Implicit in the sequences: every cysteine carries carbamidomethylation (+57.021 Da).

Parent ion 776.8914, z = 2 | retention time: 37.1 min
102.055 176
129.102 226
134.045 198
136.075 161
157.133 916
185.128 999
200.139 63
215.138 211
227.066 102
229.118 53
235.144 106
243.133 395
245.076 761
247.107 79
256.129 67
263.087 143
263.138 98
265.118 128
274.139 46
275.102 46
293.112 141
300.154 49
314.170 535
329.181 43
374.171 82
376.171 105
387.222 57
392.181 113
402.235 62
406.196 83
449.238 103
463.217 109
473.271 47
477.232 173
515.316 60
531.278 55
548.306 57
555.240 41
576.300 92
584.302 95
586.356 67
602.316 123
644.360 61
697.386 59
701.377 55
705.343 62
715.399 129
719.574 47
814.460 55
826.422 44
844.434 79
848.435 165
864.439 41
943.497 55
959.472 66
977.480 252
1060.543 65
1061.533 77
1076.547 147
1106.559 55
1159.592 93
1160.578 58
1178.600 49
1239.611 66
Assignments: 134.045 = y1 +D; 263.087 = y2 +E; 376.171 = y3 +L; 848.435 = y8; 977.480 = y9 +E; 1076.547 = y10 +V; 1239.611 = y11 +Y; 185.128 = b2 +AL; 314.170 = b3 +E; 477.232 = b4 +Y; 576.300 = b5 +V; 705.343 = b6 +E; 245.076 = y2-H2O; 959.472 = y9-H2O; 1159.592 = b11-H2O; 1160.578 = b11-NH3; 157.133 = a2; 449.238 = a4; 548.306 = a5; 200.139 = AK internal; 215.138 = LE-CO internal; 229.118 = VE internal; 235.144 = YV-CO internal; 243.133 = LE internal; 256.129 = SSV-H2O internal; 263.138 = YV internal; 265.118 = EY-CO internal; 274.139 = SSV internal; 275.102 = EY-H2O internal; 293.112 = EY internal; 300.154 = VEA internal; 329.181 = EAK internal; 374.171 = EYV-H2O internal; 387.222 = SSVL internal; 392.181 = EYV internal; 402.235 = KSSV internal; 406.196 = LEY internal; 463.217 = YVEA internal; 102.055 = imm. E; 136.075 = imm. Y
Peptide candidates:
#1 ALEYVEAKSSVLED, probability 99%
Mods: none | Elemental formula: C68H109N15O26 | Cleavages seen: 8 of 13 | Protein match: Protein RRP5 homolog (PDCD11, Q14690) | Order taken from the database: A1-L2, A7-V11

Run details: Derived from Homo sapiens. The sample: treatment: untreated. The protease here was trypsin. These are HCD spectra acquired on Orbitrap Exploris 240.